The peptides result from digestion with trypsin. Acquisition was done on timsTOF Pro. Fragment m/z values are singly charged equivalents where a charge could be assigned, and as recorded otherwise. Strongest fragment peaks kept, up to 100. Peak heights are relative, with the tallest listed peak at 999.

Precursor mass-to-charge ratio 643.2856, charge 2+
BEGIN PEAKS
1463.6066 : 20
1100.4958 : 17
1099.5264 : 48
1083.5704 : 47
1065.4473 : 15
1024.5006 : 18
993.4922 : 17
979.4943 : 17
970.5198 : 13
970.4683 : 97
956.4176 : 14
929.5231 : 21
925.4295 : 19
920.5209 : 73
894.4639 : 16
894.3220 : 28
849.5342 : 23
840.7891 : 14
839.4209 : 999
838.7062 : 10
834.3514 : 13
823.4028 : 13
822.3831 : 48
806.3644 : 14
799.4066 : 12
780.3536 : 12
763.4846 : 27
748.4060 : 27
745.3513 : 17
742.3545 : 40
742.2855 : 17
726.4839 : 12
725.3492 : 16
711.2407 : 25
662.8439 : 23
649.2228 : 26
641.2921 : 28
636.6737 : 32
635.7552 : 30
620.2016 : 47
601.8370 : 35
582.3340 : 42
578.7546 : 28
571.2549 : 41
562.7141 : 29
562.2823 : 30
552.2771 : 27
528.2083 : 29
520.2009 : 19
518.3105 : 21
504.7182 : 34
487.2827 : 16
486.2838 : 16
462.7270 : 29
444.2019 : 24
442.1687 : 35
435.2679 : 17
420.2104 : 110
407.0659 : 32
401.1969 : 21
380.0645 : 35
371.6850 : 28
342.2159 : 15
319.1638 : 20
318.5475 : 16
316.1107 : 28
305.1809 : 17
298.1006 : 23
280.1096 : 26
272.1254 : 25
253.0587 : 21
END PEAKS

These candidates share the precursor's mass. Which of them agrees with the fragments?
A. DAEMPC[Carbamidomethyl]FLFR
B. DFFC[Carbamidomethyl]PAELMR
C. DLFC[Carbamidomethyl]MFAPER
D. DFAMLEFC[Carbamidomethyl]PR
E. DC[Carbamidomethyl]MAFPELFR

Answer: A
Ion matches (b and y): 6 for A, 0 for B, 0 for C, 0 for D and 1 for E.

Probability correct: 0.99
Matched peaks: 298.1006: b3-H2O+ | 316.1107: b3+ | 371.6850: y5++ | 420.2104: y6++ | 435.2679: y3+ | 582.3340: y4+ | 742.3545: y5+ | 822.3831: y6-NH3+ | 839.4209: y6+